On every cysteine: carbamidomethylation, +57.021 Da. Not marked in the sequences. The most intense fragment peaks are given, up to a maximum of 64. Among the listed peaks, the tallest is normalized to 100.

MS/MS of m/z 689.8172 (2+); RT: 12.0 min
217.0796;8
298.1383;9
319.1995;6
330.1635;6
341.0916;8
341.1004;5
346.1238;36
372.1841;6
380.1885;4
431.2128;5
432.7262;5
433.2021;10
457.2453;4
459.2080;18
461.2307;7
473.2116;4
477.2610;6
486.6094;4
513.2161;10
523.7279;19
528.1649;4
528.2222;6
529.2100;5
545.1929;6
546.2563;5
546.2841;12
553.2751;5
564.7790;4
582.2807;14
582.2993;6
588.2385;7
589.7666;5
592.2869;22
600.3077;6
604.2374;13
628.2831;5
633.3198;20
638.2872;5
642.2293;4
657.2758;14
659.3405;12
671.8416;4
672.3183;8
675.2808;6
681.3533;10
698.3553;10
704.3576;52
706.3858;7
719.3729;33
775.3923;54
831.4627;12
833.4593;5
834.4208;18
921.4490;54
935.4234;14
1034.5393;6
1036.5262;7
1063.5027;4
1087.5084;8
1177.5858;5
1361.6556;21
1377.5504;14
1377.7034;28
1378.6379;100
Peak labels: 433.2021 -> y3 +EER; 546.2841 -> y4 +L; 633.3198 -> y5 +S; 704.3576 -> y6 +A; 775.3923 -> y7 +A; 935.4234 -> y8 +C; 589.7666 -> y10++ +DQ; 604.2374 -> b5; 675.2808 -> b6 +A; 459.2080 -> y8-H2O++; 523.7279 -> y9-NH3++; 298.1383 -> b3-H2O; 657.2758 -> b6-H2O; 330.1635 -> internal SLE
Match: SLDQCAASLEER
Match probability: 99%
Mods: only the fixed ones | Theoretical neutral mass: 1377.6194 Da | Error: +0.3 ppm | Matched intensity: 30% | Organism: Saccharomyces cerevisiae | Precursor neutral mass: 1377.620 Da

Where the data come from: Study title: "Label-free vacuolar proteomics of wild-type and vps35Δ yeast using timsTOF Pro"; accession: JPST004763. Sampled organism(s): Saccharomyces cerevisiae. Sample conditions: strain: BY4741; material: isolated vacuoles; genotype: vps35 deletion; time: stationary phase. Digestion enzyme: trypsin. Instrument of acquisition: timsTOF Pro.